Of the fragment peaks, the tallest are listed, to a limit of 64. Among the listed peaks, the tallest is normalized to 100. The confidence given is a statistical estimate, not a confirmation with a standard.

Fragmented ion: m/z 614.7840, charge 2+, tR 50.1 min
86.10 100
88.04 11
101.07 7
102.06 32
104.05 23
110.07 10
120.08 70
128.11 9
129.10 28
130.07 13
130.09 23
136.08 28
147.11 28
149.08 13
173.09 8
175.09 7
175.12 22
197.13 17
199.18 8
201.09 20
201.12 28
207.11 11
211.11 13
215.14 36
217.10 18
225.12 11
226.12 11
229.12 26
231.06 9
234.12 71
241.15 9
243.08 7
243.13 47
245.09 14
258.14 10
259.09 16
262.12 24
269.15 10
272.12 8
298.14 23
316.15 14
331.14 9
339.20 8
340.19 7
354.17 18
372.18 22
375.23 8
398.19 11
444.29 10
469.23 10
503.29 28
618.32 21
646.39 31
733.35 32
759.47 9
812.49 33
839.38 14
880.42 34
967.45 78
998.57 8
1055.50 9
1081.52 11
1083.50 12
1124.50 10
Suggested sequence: NFSFDDQSIR [0.99]
Backbone bonds with an ion: 6 of 9
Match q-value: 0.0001
Source protein: GH11283p (Nmda1, Q7JRM9)
Residues: 101-110
Organism: Drosophila melanogaster
Observed mass: 1227.553 Da
Residues the ladder does not order: N1-F2, Q7-I9
Fragment assignments: 86.10 immonium L/I; 88.04 immonium D; 101.07 immonium Q; 120.08 immonium F; 175.12 y1; 234.12 a2; 245.09 b2-NH3; 262.12 b2; 331.14 b3-H2O; 503.29 y4; 618.32 y5; 733.35 y6; 880.42 y7; 967.45 y8

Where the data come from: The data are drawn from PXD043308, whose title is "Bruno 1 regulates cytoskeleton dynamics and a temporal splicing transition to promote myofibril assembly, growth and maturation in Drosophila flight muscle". The sample was sourced from Drosophila melanogaster. Sample conditions: material: flight muscle. Digested with trypsin. Fragmentation by HCD; spectra measured on Q Exactive HF.